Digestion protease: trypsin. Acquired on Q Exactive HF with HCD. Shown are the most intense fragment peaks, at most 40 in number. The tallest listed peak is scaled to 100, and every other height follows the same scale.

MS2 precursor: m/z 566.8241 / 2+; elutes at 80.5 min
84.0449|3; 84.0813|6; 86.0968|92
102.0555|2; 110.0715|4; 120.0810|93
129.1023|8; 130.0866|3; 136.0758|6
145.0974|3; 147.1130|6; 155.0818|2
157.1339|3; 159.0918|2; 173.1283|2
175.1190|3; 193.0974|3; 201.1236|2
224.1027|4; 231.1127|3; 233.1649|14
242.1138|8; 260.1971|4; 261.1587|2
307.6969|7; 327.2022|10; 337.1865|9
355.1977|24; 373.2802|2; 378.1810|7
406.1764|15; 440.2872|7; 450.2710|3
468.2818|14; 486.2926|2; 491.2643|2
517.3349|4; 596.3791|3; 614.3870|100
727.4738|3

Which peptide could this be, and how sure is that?
#1 (pyro)-QFFIPGSLIK [99%]

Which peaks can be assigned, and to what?
147.1130  y1
260.1971  y2
373.2802  y3
517.3349  y5
614.3870  y6
307.6969  y6^2
727.4738  y7
406.1764  b3
129.1023  y1-18
130.0866  y1-17
596.3791  y6-18
84.0449  a1
231.1127  a2
378.1810  a3
155.0818  int. PG
173.1283  int. SL-28
201.1236  int. SL
224.1027  int. PGS-18
233.1649  int. FI-28
242.1138  int. PGS
261.1587  int. FI
355.1977  int. IPGS
468.2818  int. PGSLI
84.0813  imm K-17
86.0968  imm L/I
120.0810  imm F

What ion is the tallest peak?
The identity of the m/z 614.3870 peak is y6: the last 6 residues (PGSLIK), charge 1+.

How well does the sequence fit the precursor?
m/z (calc) = 566.8237; error = +0.7 ppm.

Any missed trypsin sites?
Zero missed sites.